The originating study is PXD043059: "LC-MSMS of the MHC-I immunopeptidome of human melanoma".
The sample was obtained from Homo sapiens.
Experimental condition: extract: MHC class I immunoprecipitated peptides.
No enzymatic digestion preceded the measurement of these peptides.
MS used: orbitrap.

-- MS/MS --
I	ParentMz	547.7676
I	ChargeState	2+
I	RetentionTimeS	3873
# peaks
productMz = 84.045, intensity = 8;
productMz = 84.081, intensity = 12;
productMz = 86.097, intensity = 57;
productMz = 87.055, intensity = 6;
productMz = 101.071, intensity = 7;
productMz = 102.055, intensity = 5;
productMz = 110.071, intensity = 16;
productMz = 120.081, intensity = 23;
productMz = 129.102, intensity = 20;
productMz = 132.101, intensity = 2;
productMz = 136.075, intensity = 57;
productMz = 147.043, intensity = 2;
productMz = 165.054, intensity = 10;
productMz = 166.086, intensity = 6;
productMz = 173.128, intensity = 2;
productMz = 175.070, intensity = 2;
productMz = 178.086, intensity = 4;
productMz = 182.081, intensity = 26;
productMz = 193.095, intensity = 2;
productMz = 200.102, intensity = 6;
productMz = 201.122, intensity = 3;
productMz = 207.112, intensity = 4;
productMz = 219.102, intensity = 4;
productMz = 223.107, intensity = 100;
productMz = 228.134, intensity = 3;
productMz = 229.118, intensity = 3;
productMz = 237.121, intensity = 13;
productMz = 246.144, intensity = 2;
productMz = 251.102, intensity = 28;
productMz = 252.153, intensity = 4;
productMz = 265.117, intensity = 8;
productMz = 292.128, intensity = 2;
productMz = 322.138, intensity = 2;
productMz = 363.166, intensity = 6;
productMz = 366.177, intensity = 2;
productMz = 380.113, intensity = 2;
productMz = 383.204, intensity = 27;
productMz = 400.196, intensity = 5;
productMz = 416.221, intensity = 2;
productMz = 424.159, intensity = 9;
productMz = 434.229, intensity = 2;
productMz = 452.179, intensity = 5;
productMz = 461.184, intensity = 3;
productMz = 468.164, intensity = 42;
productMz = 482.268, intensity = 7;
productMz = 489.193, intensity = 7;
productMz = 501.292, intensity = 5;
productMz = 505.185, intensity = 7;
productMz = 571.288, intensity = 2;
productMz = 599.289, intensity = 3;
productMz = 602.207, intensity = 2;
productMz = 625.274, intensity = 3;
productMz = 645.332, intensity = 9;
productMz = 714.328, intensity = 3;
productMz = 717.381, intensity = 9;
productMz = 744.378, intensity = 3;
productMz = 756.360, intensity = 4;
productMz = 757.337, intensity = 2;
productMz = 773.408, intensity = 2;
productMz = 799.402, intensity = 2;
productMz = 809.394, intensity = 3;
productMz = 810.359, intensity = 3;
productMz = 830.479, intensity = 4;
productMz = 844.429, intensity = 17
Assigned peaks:
y1 +L	132.101
y2 +N	246.144
y3 +H	383.204
y4 +V	482.268
y5 +Y	645.332
y7 +AQ	844.429
b2 +SY	251.102
b3 +A	322.138
y2-18	228.134
y2-17	229.118
y3-17	366.177
y6-17	756.360
a2	223.107
int. AQ	200.102
int. QY	292.128
int. YAQ	363.166
int. YVH	400.196
immonium Q-17	84.045
immonium L/I	86.097
immonium N	87.055
immonium Q	101.071
immonium H	110.071
immonium Y	136.075
Putative IDs:
#1 SYAQYVHNL (0.99)
PTMs: none
Formula: C50H71N13O15
Theoretical neutral mass: 1093.5193 Da
Matched intensity: 57%
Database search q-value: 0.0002
Protein match: Large ribosomal subunit protein mL48 (MRPL48, Q96GC5)
Residues: 105-113
Precursor neutral mass: 1093.521 Da
Stretches of unproven order: S1-Y2